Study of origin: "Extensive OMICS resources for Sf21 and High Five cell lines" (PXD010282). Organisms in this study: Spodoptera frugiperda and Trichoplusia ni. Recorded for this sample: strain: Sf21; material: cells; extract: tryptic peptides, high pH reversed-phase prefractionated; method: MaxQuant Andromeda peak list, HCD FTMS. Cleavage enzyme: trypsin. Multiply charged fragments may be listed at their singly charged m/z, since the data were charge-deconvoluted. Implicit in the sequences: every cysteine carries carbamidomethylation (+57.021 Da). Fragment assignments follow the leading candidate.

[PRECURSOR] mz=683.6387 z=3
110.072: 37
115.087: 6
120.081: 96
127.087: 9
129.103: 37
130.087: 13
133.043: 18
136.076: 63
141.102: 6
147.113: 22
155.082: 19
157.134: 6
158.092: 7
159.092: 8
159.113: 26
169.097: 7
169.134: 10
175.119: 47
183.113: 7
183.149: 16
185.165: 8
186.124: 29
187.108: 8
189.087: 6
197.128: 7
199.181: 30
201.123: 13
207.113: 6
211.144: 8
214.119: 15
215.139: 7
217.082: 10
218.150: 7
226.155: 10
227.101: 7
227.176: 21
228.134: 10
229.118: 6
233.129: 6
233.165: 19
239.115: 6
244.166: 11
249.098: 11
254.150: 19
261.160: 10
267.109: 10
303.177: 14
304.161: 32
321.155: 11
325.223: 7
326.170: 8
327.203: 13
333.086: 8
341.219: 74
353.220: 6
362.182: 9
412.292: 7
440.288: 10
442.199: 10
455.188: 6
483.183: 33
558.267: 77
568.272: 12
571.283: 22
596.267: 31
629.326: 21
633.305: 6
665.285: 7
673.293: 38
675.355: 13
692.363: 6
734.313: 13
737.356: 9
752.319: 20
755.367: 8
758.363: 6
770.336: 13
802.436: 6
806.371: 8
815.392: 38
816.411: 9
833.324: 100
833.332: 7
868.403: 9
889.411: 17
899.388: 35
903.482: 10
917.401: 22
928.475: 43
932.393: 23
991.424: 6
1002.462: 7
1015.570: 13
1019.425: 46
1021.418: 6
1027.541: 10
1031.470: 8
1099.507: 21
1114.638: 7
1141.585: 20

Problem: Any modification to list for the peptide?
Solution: Modifications to report: none.

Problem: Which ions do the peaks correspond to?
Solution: 110.072 immonium H | 120.081 immonium F | 133.043 immonium C(cam) | 136.076 immonium Y | 158.092 y1-NH3 | 159.113 int. SV-CO | 169.097 int. SV-H2O | 175.119 y1 | 183.113 int. IS-H2O | 187.108 int. SV | 189.087 a2 | 201.123 int. IS | 217.082 b2 | 233.165 int. FI-CO | 239.115 int. EH-CO | 249.098 int. EH-H2O | 261.160 int. FI | 267.109 int. EH | 321.155 y2-NH3 | 333.086 int. CDG | 455.188 a4 | 483.183 b4 | 558.267 y4 | 568.272 a5 | 596.267 b5 | 665.285 b6-H2O | 673.293 y5 | 752.319 b7-H2O | 770.336 b7 | 833.324 y6 | 899.388 b8-H2O | 917.401 b8 | 932.393 y7 | 1019.425 y8 | 1099.507 b10-H2O

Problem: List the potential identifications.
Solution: SEEHISSFISVCDGYYR (99%)

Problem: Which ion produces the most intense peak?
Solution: It is y6 at m/z 833.324: the last 6 residues (CDGYYR), charge 1+.

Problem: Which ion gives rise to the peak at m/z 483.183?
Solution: Peak m/z 483.183 -> b4: the first 4 residues (SEEH), charge 1+.

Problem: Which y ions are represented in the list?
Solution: y1, y4, y5, y6, y7 and y8.